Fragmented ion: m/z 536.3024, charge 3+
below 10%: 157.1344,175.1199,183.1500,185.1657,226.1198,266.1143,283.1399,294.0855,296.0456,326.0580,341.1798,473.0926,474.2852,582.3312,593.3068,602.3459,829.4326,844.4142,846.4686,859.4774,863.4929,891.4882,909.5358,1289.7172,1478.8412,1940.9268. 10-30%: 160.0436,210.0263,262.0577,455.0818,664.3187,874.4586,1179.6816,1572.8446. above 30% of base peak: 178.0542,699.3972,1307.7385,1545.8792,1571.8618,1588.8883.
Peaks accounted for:
175.1199,y1 +R
474.2852,y3 +WI
602.3459,y4 +Q
699.3972,y5 +P
909.5358,y7 +PI
1179.6816,y9 +NR
1307.7385,y10 +Q
283.1399,b2-17
341.1798,b5-17^2
891.4882,b7-17
Proposed sequence: (+43.01)-QKQNRPIPQWIR
Estimated confidence: toss-up
Competing matches: QK(+43.01)QNRPIPQWIR - toss-up
These differ only in where the modification sits.
Measured neutral mass: 1605.885 Da

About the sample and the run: The sample derives from Homo sapiens. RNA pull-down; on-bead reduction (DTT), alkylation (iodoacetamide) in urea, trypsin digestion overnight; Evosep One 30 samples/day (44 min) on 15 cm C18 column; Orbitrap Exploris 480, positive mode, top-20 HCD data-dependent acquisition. The peptides come from proteins digested with trypsin. The measurements were made on Orbitrap Exploris 480. Fragment m/z values are singly charged equivalents where a charge could be assigned, and as recorded otherwise.